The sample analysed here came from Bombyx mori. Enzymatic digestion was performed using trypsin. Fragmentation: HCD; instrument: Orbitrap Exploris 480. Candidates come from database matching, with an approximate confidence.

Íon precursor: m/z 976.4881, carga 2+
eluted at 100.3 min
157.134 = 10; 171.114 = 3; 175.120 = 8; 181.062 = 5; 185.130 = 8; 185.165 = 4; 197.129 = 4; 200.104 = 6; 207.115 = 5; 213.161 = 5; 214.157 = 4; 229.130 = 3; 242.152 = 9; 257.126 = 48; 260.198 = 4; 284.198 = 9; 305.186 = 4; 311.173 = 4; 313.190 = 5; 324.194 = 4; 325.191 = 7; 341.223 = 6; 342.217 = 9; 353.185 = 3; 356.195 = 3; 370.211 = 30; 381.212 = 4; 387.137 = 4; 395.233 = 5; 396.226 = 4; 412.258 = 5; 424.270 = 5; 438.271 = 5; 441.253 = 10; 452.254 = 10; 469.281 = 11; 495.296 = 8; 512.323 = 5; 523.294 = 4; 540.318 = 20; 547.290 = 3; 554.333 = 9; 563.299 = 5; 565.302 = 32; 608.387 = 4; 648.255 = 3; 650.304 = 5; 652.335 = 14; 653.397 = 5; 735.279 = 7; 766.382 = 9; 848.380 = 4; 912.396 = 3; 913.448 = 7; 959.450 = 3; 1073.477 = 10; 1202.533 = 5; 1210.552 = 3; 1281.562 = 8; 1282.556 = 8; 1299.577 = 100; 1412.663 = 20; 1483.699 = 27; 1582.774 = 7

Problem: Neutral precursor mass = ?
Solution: First m/z − 1.00728, then × 2: 1950.962 Da.

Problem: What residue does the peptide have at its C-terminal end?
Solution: That is lysine (K).

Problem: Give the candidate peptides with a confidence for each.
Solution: GAQLVALPEC(+57.02)FNSPYGTK (confidence 99%)

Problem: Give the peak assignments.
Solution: 157.134 = int AL-CO; 171.114 = int VA; 185.130 = int AL; 185.165 = int LV-CO; 200.104 = int AQ; 213.161 = int LV; 214.157 = int QL-CO; 229.130 = a3+; 242.152 = int QL; 257.126 = b3+; 284.198 = int LVA; 305.186 = y3+; 313.190 = int AQL; 341.223 = int QLV; 342.217 = a4+; 353.185 = b4-NH3+; 370.211 = b4+; 387.137 = int PEC(+57.02); 412.258 = int AQLV; 452.254 = b5-NH3+; 469.281 = b5+; 512.323 = a6+; 523.294 = b6-NH3+; 540.318 = b6+; 547.290 = y5-H2O+; 565.302 = y5+; 652.335 = y6+; 653.397 = b7+; 735.279 = int PEC(+57.02)FNS; 766.382 = y7+; 913.448 = y8+; 1073.477 = y9+; 1202.533 = y10+; 1281.562 = y11-H2O+; 1282.556 = y11-NH3+; 1299.577 = y11+; 1412.663 = y12+; 1483.699 = y13+; 1582.774 = y14+

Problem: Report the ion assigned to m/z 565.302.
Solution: m/z 565.302 = y5+; the last 5 residues (PYGTK), charge 1+.

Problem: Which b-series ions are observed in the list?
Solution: b3, b4, b5, b6 and b7.

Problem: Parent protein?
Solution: omega-amidase (101736797, A0A8R2ASI7), residues 53 to 70.